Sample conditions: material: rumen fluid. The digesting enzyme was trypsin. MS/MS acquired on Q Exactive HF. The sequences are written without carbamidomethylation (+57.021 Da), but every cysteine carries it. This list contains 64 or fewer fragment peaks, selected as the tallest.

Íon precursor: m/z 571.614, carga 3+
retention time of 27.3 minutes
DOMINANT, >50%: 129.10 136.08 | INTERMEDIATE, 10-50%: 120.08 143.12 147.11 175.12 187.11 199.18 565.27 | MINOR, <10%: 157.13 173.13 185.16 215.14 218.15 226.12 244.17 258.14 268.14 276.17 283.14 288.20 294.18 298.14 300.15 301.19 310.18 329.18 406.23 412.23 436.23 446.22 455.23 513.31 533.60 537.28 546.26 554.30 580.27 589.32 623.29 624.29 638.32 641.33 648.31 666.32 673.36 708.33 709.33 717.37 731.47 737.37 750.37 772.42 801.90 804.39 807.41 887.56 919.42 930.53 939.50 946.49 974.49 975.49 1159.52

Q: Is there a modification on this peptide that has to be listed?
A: Yes, this peptide carries cyclisation to pyroglutamate on the N-terminus.

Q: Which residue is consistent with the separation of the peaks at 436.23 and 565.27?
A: They sit 129.04 apart, and that matches glutamate (E) (residue mass 129.04).

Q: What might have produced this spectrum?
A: (pyro)-QRPAETKDYSPYFK (prob. 99%)

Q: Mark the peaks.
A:
129.10,y(1)-H2O+
136.08,Imm-Y
120.08,Imm-F
147.11,y(1)+
565.27,b(5)+
294.18,y(2)+
919.42,y(7)+
268.14,b(2)+
554.30,y(4)+
666.32,b(6)+
455.23,b(8)++
641.33,y(5)+
638.32,a(6)+
580.27,b(10)++
804.39,y(6)+
276.17,y(2)-H2O+
648.31,b(6)-H2O+
436.23,b(4)+
283.14,b(5)++
298.14,internal PAE
537.28,a(5)+
446.22,b(8)-H2O++